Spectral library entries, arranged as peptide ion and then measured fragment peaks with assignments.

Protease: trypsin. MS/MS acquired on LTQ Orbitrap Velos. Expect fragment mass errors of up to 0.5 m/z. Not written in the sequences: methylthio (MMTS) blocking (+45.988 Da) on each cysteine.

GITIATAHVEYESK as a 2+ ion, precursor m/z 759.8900
peak 234.2 43
peak 272.3 41
peak 287.3 50
peak 367.6 45
peak 370.5 49
peak 452.4 57
peak 469.4 135
peak 470.4 59
peak 487.3 74
peak 519.3 54
peak 526.2 130 y4+
peak 539.4 44
peak 565.3 48
peak 566.3 38
peak 567.8 135 y10++
peak 581.4 51
peak 582.3 97
peak 583.4 66
peak 589.4 78
peak 590.3 42
peak 592.3 41
peak 600.3 68
peak 610.5 78
peak 616.7 97
peak 617.5 51
peak 624.5 170
peak 642.8 57
peak 655.2 139 y5+
peak 664.3 60
peak 665.7 63
peak 666.5 52
peak 671.8 87
peak 672.6 79
peak 675.0 403 y12++
peak 676.0 69
peak 680.7 91
peak 681.4 68
peak 682.3 164
peak 683.4 136
peak 684.5 41
peak 699.4 54
peak 700.6 63
peak 709.5 55
peak 728.0 312
peak 728.9 76
peak 733.6 49
peak 737.6 89
peak 738.4 52
peak 741.8 96
peak 742.5 193
peak 743.3 48
peak 751.0 999 prec-H2O++
peak 751.8 138
peak 819.4 318
peak 820.4 334
peak 821.4 116
peak 836.5 86
peak 837.4 81
peak 864.4 100 b9+
peak 865.5 38 b9+ isotope
peak 891.3 315 y7+
peak 892.4 155 y7+ isotope
peak 901.3 43
peak 918.4 270
peak 919.4 411
peak 920.4 112
peak 962.3 192 y8+
peak 963.4 86 y8+ isotope
peak 993.4 120 b10+
peak 1000.4 63
peak 1013.4 57
peak 1014.4 56
peak 1031.4 392
peak 1032.4 643
peak 1033.4 235
peak 1034.4 47
peak 1063.3 364 y9+
peak 1064.4 171 y9+ isotope
peak 1065.4 43
peak 1098.4 46
peak 1099.4 62
peak 1100.4 48
peak 1101.4 62
peak 1116.3 44 y10-H2O+
peak 1130.5 62
peak 1131.5 136
peak 1132.5 64
peak 1134.4 343 y10+
peak 1135.4 160 y10+ isotope
peak 1156.5 44 b11+
peak 1232.5 129
peak 1233.5 37
peak 1241.5 43
peak 1247.5 38 y11+
peak 1285.5 167 b12+
peak 1286.5 99 b12+ isotope
peak 1287.5 44
peak 1354.6 67 b13-H2O+
peak 1372.5 74 b13+
peak 1373.5 51 b13+ isotope
Confidence: 0.99